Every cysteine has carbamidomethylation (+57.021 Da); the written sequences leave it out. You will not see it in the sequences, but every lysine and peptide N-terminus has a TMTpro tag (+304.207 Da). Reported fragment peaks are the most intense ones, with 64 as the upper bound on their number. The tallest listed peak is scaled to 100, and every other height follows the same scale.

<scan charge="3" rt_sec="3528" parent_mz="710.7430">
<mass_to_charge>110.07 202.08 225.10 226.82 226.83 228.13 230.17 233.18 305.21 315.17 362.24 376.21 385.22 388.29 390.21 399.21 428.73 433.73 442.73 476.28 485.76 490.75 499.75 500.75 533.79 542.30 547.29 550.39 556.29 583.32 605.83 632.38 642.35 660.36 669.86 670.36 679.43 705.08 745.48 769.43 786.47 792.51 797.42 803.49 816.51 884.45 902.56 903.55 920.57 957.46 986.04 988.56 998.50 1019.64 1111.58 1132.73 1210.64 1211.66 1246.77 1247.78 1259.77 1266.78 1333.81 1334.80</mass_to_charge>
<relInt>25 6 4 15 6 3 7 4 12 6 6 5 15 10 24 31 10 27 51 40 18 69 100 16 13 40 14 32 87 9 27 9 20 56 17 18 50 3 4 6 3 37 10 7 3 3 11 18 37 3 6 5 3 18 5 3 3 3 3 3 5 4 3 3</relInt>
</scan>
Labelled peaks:
m/z 550.39: y2
m/z 679.43: y3
m/z 792.51: y4
m/z 920.57: y5
m/z 1019.64: y6
m/z 1132.73: y7
m/z 1246.77: y8
m/z 1333.81: y9
m/z 362.24: b1
m/z 476.28: b2
m/z 660.36: b4
m/z 797.42: b5
m/z 399.21: b5++
m/z 884.45: b6
m/z 442.73: b6++
m/z 998.50: b7
m/z 499.75: b7++
m/z 1111.58: b8
m/z 556.29: b8++
m/z 1210.64: b9
m/z 605.83: b9++
m/z 669.86: b10++
m/z 902.56: y5-H2O
m/z 903.55: y5-NH3
m/z 642.35: b4-H2O
m/z 390.21: b5-H2O++
m/z 433.73: b6-H2O++
m/z 490.75: b7-H2O++
m/z 547.29: b8-H2O++
m/z 769.43: a5
m/z 202.08: int(SN)
m/z 225.10: int(SH)
m/z 228.13: int(NL)
m/z 315.17: int(SNL)
m/z 803.49: int(QIEK)
m/z 110.07: immonium H
m/z 305.21: whole tag
m/z 670.36: b10++ iso1
m/z 1247.78: y8 iso1
m/z 1334.80: y9 iso1
Assignment: GNPSHSNLVQIEKV
ID confidence: very strong, 99%
Other possibilities: none found
Modifications: only the fixed ones; Formula: C81[13C]14H158N22[15N]4O28; Theoretical neutral mass: 2129.2090 Da; Share of listed intensity explained: 80%; Bonds covered: 11 of 13; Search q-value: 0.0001; Residues whose order the peaks leave open: P3-S4, K13-V14

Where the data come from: The proteins had been digested by trypsin. The mass spectrometer was Orbitrap Fusion Lumos.